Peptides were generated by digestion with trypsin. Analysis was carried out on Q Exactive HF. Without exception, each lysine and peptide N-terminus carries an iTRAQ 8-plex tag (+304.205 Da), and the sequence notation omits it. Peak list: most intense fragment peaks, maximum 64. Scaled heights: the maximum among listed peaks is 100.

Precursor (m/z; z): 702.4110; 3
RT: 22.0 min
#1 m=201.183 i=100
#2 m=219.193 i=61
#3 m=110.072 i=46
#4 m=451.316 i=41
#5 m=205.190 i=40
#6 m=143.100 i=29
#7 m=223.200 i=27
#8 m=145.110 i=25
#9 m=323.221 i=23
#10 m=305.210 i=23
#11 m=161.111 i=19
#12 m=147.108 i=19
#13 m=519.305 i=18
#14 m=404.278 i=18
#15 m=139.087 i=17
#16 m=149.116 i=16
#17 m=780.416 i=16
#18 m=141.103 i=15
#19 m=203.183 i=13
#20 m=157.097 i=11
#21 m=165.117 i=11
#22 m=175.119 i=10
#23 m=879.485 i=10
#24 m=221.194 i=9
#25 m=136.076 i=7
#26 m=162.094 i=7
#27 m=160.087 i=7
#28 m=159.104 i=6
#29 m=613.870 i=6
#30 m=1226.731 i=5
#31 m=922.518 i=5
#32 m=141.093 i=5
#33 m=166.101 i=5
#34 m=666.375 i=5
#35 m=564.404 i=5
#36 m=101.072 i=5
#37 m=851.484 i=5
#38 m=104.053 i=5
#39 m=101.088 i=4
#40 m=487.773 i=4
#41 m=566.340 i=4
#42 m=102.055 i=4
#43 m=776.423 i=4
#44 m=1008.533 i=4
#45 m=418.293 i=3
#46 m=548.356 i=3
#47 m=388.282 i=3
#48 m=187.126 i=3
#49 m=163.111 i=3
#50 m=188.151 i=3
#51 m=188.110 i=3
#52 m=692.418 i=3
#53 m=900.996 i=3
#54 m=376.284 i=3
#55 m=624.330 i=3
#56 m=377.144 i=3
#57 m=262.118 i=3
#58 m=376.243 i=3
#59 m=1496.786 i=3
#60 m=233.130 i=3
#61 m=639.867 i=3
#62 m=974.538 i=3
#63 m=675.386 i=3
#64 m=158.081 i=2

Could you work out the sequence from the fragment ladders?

The precursor sits at m/z 702.4110 with charge 3+, so the neutral mass is 2104.211 Da.

Reading from the C-terminal end, the y series starts at water plus a proton (19.018):
y1 451.316: +432.298 = K(+304.21)
y2 566.340: +115.024 = D
y ion 1226.731: +660.391 = an unresolved gap
The gap from the last y ion to the whole peptide (MH+) is 878.49, which corresponds to an unresolved gap

Beginning at a proton (1.007), read the b ions from the N-terminus:
b1 404.278: +403.271 = V with the terminal +304.21
b2 519.305: +115.027 = D
b3 666.375: +147.070 = F
b4 780.416: +114.041 = N
b5 879.485: +99.069 = V

The steps fix VDFNV<660.391>DK, where a mass stands for residues that they leave open.

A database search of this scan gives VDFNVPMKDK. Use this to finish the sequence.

660.391 = PMK[+304.2054] (calculated 660.394)
Peptide mass: 2104.212 Da (calculated).

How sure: confident
Peak annotations:
| m/z | ion |
|---|---|
| 451.316 | y1 |
| 305.210 | cleaved tag |
| 519.305 | b2 |
| 404.278 | b1 |
| 780.416 | b4 |
| 879.485 | b5 |
| 613.870 | y5^2 |
| 1226.731 | y5 |
| 666.375 | b3 |
| 851.484 | a5 |
| 104.053 | immonium M |
| 566.340 | y2 |
| 376.284 | a1 |